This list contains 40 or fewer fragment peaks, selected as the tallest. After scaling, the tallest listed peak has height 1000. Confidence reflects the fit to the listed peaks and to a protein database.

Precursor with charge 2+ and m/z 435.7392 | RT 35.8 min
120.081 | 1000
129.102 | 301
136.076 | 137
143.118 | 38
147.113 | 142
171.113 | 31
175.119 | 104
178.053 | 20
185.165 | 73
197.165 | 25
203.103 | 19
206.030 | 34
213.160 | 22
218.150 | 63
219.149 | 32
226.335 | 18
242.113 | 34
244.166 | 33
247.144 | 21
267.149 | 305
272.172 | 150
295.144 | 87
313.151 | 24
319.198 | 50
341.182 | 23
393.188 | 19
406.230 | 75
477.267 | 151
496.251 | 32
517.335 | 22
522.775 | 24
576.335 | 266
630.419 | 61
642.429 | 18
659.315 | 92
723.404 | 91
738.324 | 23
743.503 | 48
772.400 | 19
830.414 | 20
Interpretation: FFVASTAK
Assignment confidence: 99%
Elemental formula: C42H63N9O11; Calculated mass: 869.4647 Da; Precursor mass error: -1.0 ppm; Explained intensity: 71%; Backbone bonds with an ion: 7 of 7; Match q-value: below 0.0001; Species: Rattus norvegicus; Neutral mass: 869.464 Da
Fragment ions: 120.081 immonium F, 267.149 a2, 129.102 y1-H2O, 576.335 y6, 477.267 y5, 147.113 y1, 723.404 y7, 295.144 b2, 406.230 y4, 218.150 y2, 319.198 y3, 143.118 internal-VA-CO, 219.149 internal-FV-CO, 171.113 internal-VA, 247.144 internal-FV

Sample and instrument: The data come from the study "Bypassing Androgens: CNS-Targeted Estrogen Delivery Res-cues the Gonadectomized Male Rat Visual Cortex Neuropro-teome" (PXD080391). This sample is of Rattus norvegicus origin. Experimental condition: strain: Brown Norway; material: visual cortex; treatment: orchiectomy. Proteolytic enzyme: trypsin. Recorded on Orbitrap Exploris 480.